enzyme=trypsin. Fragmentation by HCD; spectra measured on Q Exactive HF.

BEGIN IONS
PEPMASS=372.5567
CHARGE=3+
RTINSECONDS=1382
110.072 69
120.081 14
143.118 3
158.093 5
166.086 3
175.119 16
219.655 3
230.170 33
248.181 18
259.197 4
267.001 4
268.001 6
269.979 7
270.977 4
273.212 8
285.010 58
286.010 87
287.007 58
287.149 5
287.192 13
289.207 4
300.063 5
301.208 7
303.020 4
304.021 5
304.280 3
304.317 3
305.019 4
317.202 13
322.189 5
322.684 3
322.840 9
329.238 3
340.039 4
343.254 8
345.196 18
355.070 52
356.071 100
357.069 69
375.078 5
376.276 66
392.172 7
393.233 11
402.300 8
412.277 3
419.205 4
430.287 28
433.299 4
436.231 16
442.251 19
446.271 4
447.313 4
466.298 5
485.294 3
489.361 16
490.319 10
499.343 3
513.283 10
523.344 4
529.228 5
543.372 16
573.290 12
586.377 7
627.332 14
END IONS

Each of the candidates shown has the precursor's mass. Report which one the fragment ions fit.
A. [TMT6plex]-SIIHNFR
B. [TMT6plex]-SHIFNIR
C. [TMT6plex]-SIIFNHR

A = [TMT6plex]-SIIHNFR. Matches (b and y ions) = 8 for A, 2 for B and 6 for C.

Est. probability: 99%
Interpreted peaks: 175.12: y1; 322.19: y2; 436.23: y3; 573.29: y4; 287.15: y4^2; 317.20: b1; 430.29: b2; 543.37: b3; 158.09: y1-NH3; 419.21: y3-NH3; 412.28: b2-H2O; 289.21: a1; 110.07: imm H; 120.08: imm F; 230.17: tag ion